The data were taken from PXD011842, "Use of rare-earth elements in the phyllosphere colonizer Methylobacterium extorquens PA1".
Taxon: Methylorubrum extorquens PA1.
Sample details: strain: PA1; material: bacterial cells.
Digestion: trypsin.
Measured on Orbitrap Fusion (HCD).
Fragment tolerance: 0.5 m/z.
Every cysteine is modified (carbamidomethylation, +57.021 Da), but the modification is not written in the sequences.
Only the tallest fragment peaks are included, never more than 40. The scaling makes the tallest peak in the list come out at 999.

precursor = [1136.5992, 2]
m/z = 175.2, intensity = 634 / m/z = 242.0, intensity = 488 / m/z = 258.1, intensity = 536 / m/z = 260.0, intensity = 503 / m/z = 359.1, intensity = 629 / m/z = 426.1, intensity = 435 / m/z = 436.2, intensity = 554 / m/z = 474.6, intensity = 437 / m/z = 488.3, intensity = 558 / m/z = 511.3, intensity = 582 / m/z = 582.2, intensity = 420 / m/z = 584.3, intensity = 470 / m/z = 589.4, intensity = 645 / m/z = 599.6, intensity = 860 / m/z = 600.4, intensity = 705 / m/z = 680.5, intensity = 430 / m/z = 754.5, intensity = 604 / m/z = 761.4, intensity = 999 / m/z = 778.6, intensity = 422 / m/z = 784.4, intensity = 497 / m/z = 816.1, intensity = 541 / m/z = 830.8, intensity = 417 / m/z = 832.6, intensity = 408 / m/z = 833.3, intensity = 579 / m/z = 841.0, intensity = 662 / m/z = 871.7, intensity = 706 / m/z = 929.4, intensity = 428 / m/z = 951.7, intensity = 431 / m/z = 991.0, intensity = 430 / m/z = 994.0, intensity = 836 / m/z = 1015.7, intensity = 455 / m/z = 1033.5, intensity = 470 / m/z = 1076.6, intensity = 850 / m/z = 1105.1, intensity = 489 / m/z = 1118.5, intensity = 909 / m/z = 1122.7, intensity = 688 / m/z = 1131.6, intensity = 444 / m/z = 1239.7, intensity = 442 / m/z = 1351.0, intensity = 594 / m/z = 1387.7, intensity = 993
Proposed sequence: ASTVIGAATLGAQAWLGDDSVIR
Conf.: 90%
Monoisotopic mass: 2271.1859 Da
Intensity explained: 26%
Bonds covered: 7 of 22
From protein: Gamma carbonic anhydrase family protein (KEC54_08705, A0A2N9AUV5)
Protein positions: 26-48
Protein's organism: Methylorubrum extorquens
Measured neutral mass: 2271.184 Da
Annotated peaks: y_1 = 175.2, b_3 = 260.0, b_4 = 359.1, b_6-H2O = 511.3, y_5 = 589.4, b_9-H2O = 754.5, y_7 = 761.4, y_10 = 1131.6, y_13 = 1387.7